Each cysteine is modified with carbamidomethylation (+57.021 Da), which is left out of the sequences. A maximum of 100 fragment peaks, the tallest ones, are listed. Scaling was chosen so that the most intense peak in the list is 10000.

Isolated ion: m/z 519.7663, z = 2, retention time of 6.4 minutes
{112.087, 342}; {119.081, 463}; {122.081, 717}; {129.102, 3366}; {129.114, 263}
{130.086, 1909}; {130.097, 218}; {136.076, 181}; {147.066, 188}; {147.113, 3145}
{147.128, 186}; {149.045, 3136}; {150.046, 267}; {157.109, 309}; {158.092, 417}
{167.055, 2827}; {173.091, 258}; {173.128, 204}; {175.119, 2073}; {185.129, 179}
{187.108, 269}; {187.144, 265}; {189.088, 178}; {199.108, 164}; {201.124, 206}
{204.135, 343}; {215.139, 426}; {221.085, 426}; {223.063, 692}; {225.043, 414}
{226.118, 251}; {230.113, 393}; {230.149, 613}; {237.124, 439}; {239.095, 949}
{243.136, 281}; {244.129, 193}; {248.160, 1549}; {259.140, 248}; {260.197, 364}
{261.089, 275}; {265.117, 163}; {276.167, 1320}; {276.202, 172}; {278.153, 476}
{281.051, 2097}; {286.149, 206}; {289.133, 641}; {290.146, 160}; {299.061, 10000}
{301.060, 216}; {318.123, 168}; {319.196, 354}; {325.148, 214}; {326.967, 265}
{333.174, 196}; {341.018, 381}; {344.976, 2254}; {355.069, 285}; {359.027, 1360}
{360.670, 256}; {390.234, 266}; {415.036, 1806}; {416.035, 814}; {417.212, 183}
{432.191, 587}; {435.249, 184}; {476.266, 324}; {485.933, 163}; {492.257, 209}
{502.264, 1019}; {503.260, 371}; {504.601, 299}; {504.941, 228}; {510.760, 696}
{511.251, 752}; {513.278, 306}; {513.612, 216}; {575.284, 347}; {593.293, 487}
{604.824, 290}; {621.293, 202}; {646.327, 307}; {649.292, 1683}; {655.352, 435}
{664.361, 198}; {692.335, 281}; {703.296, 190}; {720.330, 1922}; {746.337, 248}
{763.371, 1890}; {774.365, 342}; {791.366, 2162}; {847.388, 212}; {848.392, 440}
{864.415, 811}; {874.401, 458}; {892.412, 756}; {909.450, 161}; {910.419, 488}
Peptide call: REYAEAATK
Certainty: secure
Modified residues: none | Precursor mass error: +3.7 ppm | Matched intensity: 35% | Precursor neutral mass: 1037.518 Da | Order not fixed by the main ion series: R1-E2, Y3-E5
Peak labels: 129.10 -> y1-H2O, 147.11 -> y1, 791.37 -> b7, 720.33 -> b6, 130.09 -> y1-NH3, 763.37 -> a7, 649.29 -> b5, 248.16 -> y2, 864.42 -> y8-H2O, 892.41 -> b8, 511.25 -> p-NH3 2+, 510.76 -> p-H2O 2+, 230.15 -> y2-H2O, 432.19 -> b3-NH3, 874.40 -> b8-H2O, 319.20 -> y3, 112.09 -> imm(R-NH3), 692.34 -> a6, 187.11 -> y4-NH3 2+, 390.23 -> y4, 129.11 -> a1, 360.67 -> b6 2+, 226.12 -> int. AAT-H2O, 325.15 -> b5 2+, 286.15 -> b2, 621.29 -> a5, 244.13 -> int. AAT, 703.30 -> b6-NH3, 136.08 -> imm(Y)

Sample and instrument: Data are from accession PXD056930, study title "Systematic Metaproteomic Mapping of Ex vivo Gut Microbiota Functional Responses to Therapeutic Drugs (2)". Sample conditions: organism: human gut metagenome; material: feces (ex vivo cultured gut microbiota). The digestion used trypsin. Measured on Orbitrap Exploris 480 (HCD).